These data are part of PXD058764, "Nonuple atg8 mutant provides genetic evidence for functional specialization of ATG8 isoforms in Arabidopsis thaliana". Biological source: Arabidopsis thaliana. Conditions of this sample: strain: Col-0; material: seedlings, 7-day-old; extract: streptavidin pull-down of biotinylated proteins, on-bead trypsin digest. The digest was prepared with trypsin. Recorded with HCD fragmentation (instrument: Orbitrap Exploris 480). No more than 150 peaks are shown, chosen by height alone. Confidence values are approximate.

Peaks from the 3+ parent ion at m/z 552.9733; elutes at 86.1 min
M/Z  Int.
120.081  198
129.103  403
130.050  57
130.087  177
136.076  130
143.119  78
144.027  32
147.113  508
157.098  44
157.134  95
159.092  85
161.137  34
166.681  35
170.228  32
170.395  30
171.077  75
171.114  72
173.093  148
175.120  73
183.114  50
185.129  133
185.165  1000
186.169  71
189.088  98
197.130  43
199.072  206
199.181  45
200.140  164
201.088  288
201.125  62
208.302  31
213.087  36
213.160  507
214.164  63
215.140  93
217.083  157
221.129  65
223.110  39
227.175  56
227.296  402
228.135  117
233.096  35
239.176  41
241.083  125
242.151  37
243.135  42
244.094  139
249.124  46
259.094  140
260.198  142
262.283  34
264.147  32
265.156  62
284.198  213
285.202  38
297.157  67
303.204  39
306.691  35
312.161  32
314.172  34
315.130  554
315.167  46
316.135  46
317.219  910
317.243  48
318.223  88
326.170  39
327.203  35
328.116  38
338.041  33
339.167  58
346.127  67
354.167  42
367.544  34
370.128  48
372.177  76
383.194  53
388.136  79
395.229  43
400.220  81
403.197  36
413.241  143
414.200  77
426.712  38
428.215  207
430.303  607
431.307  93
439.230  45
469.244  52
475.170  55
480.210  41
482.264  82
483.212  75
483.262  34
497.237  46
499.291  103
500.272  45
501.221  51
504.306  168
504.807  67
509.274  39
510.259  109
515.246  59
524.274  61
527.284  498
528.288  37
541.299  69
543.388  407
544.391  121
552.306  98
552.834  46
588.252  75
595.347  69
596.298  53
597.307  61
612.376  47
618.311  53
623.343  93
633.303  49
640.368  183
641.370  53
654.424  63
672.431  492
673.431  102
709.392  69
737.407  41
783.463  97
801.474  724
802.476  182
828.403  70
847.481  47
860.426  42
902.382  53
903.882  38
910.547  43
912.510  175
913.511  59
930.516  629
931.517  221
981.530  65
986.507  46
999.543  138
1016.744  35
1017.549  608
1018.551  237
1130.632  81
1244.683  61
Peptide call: VIAENLSEEEIIGLK
ID confidence: 0.99
Not ruled out: nothing close
Formula: C73H125N17O26 | Error: -0.1 ppm | Share of listed intensity explained: 78% | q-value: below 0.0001 | Order not fixed by the main ion series: V1-I2
Annotation: 147.11 -> y1 | 260.20 -> y2 | 317.22 -> y3 | 430.30 -> y4 | 543.39 -> y5 | 672.43 -> y6 | 801.47 -> y7 | 930.52 -> y8 | 1017.55 -> y9 | 509.27 -> y9 2+ | 1130.63 -> y10 | 1244.68 -> y11 | 213.16 -> b2 | 284.20 -> b3 | 413.24 -> b4 | 527.28 -> b5 | 640.37 -> b6 | 129.10 -> y1-H2O | 130.09 -> y1-NH3 | 654.42 -> y6-H2O | 783.46 -> y7-H2O | 912.51 -> y8-H2O | 999.54 -> y9-H2O | 500.27 -> y9-H2O 2+ | 395.23 -> b4-H2O | 510.26 -> b5-NH3 | 623.34 -> b6-NH3 | 709.39 -> b7-H2O | 185.17 -> a2 | 499.29 -> a5 | 612.38 -> a6 | 143.12 -> IG-CO internal | 157.13 -> IA-CO internal | 171.11 -> IG internal | 173.09 -> AE-CO internal | 183.11 -> LS-H2O internal | 185.13 -> IA internal | 189.09 -> SE-CO internal | 199.07 -> SE-H2O internal | 199.18 -> II-CO internal | 200.14 -> NL-CO internal | 201.09 -> AE internal | 201.13 -> LS internal | 215.14 -> EI-CO internal | 217.08 -> SE internal | 227.18 -> II internal | 228.14 -> NL internal | 241.08 -> EE-H2O internal | 243.14 -> EI internal | 244.09 -> EN internal | 259.09 -> EE internal | 297.16 -> NLS-H2O internal | 314.17 -> IAE internal | 315.13 -> AEN internal | 315.17 -> NLS internal | 328.12 -> SEE-H2O internal | 346.13 -> SEE internal | 354.17 -> EEI-H2O internal | 370.13 -> EEE-H2O internal | 372.18 -> EEI internal | 388.14 -> EEE internal | 428.22 -> IAEN internal | 475.17 -> SEEE internal | 501.22 -> EEEI internal | 186.17 -> a2 13C | 214.16 -> b2 13C | 285.20 -> b3 13C | 316.14 -> AEN internal 13C | 318.22 -> y3 13C | 431.31 -> y4 13C | 528.29 -> b5 13C | 544.39 -> y5 13C | 641.37 -> b6 13C | 673.43 -> y6 13C | 802.48 -> y7 13C | 913.51 -> y8-H2O 13C | 931.52 -> y8 13C | 1018.55 -> y9 13C